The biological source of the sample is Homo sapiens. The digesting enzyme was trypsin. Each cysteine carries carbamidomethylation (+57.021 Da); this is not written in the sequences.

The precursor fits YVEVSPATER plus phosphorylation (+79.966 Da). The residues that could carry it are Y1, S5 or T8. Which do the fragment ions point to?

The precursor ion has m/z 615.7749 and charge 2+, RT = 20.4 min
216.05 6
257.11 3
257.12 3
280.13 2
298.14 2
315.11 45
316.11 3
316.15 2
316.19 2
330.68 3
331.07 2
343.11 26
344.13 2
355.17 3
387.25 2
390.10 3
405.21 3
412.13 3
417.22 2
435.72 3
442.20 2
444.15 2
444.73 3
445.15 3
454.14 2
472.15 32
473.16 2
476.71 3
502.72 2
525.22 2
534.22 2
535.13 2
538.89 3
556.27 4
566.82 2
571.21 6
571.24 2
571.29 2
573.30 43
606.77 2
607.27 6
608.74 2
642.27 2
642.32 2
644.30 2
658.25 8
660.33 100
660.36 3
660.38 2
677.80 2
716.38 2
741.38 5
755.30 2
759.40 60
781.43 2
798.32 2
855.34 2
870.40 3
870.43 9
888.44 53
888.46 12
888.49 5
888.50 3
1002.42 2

Ion evidence (y6 at 660.33, y7 at 759.40 and y8 at 888.44) fits Y1, not S5. Checked against y6 at 660.33, y7 at 759.40 and y8 at 888.44: Y1 fits, no fit for T8. The modification resides on Y1; written in full, Y[Phospho]VEVSPATER.

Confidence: firm, 99%
Interpreted peaks:
a1	216.05
int EVS-18	298.14
a2	315.11
int EVS	316.15
y6^2	330.68
b2	343.11
y3	405.21
y8-18^2	435.72
a3	444.15
b3-18	454.14
b3	472.15
y5-17	556.27
b4	571.21
y5	573.30
prec-18^2	606.77
prec-17^2	607.27
y6-18	642.32
b5	658.25
y6	660.33
y7-18	741.38
b6	755.30
y7	759.40
y8-18	870.43
y8	888.44